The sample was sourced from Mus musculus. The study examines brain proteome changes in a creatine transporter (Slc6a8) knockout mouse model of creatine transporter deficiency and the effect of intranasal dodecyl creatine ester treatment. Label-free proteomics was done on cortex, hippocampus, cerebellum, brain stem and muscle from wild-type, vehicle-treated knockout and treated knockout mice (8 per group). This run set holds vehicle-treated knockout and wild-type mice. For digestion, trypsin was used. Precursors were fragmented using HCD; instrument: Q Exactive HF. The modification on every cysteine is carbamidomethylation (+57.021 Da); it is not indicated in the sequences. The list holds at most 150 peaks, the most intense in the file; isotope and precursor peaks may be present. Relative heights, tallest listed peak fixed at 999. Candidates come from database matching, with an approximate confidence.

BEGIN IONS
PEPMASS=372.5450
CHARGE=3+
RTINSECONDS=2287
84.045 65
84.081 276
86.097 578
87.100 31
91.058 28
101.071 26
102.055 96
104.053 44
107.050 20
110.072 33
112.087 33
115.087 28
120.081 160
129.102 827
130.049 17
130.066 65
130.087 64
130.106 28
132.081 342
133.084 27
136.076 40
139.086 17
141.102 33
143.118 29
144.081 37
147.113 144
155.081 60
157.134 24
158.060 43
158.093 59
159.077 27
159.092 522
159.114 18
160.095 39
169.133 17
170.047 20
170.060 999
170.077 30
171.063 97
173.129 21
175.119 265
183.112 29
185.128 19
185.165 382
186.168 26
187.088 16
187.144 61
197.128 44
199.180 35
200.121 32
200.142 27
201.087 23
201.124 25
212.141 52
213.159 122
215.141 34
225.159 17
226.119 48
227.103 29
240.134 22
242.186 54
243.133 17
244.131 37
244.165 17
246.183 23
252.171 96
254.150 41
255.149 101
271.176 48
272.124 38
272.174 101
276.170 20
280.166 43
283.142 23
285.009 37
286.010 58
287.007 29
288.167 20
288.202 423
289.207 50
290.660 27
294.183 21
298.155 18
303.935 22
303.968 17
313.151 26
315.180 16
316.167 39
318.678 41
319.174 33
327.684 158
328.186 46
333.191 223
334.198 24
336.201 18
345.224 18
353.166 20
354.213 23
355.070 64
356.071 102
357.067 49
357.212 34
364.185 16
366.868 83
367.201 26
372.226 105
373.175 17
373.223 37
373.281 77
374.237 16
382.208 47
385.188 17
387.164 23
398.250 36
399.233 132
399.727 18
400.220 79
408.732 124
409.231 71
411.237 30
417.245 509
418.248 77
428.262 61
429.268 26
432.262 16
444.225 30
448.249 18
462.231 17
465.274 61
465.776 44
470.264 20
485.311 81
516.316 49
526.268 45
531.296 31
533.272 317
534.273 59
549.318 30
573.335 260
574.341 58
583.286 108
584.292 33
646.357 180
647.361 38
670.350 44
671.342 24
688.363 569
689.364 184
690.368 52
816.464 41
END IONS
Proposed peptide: WLKDGVELR
How sure: uncertain, 50%
Lower-ranked matches: WLKDGVEIR (uncertain, 50%)
Neutral mass: 1114.613 Da
Ions assigned (top candidate):
  84.045 Imm-E-H2O
  84.081 Imm-K-NH3
  86.097 Imm-L/I
  87.100 Imm-L/I iso1
  102.055 Imm-E
  112.087 Imm-R-NH3
  158.093 y1-NH3
  159.092 Imm-W
  160.095 Imm-W iso1
  175.119 y1
  200.121 y3-H2O^2+
  271.176 y2-NH3
  272.124 int. DGV
  272.174 a2
  288.202 y2
  289.207 y2 iso1
  357.212 int. LKD
  366.868 precursor-NH3^3+
  367.201 precursor-NH3^3+ iso1
  399.233 y3-H2O
  399.727 y7-H2O^2+
  400.220 y3-NH3
  408.732 y7^2+
  409.231 y7^2+ iso1
  411.237 b3-NH3
  417.245 y3
  418.248 y3 iso1
  428.262 b3
  429.268 b3 iso1
  465.274 y8^2+
  465.776 y8^2+ iso1
  516.316 y4
  526.268 b4-NH3
  573.335 y5
  574.341 y5 iso1
  583.286 b5-NH3
  584.292 b5-NH3 iso1
  670.350 y6-H2O
  671.342 y6-NH3
  688.363 y6
  689.364 y6 iso1
  690.368 y6 iso2
  816.464 y7